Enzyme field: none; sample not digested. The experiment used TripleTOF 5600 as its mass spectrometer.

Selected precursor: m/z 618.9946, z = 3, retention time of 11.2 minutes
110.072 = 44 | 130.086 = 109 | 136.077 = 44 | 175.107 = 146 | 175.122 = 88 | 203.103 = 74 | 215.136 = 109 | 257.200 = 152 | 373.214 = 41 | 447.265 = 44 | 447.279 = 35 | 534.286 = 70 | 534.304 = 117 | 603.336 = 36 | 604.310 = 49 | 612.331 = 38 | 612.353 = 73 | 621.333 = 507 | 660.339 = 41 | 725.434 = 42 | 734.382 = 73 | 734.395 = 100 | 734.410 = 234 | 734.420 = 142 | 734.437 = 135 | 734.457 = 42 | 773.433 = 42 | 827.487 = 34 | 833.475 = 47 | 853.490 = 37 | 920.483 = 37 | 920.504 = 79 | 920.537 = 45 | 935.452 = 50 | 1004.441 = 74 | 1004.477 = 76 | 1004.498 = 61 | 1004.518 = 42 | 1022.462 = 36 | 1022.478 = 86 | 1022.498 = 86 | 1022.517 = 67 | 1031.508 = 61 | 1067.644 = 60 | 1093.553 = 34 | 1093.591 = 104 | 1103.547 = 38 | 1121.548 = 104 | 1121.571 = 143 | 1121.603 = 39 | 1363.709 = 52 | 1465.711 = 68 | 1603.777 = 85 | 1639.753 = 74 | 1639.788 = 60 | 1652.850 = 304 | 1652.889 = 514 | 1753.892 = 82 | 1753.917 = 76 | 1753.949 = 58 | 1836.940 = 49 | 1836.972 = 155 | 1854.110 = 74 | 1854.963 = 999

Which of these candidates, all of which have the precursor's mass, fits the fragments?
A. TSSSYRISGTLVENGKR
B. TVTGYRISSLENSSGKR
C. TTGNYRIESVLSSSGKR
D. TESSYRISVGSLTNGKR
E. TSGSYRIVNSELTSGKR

TTGNYRIESVLSSSGKR, labeled C. b and y ions matched in the spectrum: 2 for A, 5 for B, 13 for C, 2 for D and 3 for E.

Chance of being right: 0.99
Peak assignments: imm. Y 136.077, a2 175.107, y1 175.122, b2 203.103, y4-H2O^2+ 215.136, y4 447.265, y5 534.304, y6-NH3 604.310, y6 621.333, y7 734.420, y8 833.475, y9 920.504, b8 935.452, b9-H2O 1004.477, b9 1022.498, b10-H2O 1103.547, b10 1121.548, y15 1652.889, y16 1753.917, precursor 1854.963